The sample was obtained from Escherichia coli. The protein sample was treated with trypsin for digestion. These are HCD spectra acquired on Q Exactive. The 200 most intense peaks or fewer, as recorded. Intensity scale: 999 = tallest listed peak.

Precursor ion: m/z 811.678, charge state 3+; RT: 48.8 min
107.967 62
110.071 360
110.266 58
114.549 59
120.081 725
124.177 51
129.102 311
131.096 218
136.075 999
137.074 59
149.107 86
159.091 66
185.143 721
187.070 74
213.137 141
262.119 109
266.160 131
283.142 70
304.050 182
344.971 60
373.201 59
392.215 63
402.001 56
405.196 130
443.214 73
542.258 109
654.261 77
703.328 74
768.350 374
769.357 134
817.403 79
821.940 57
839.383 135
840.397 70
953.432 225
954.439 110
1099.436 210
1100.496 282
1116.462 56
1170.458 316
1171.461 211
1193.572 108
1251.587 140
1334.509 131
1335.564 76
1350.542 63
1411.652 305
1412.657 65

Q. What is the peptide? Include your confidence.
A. GSGEWHGSWDAYFNAPEHKEE
Conf.: very high

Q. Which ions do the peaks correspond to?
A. 110.071 (imm. H); 120.081 (imm. F); 136.075 (imm. Y); 159.091 (imm. W); 187.070 (int. GE); 262.119 (int. FN); 266.160 (int. HK); 283.142 (int. NAP); 405.196 (y3); 542.258 (y4); 654.261 (b6); 768.350 (y6); 769.357 (y6 13C); 839.383 (y7); 953.432 (y8); 954.439 (y8 13C); 1100.496 (y9); 1116.462 (y18++); 1170.458 (b11); 1171.461 (b11 13C)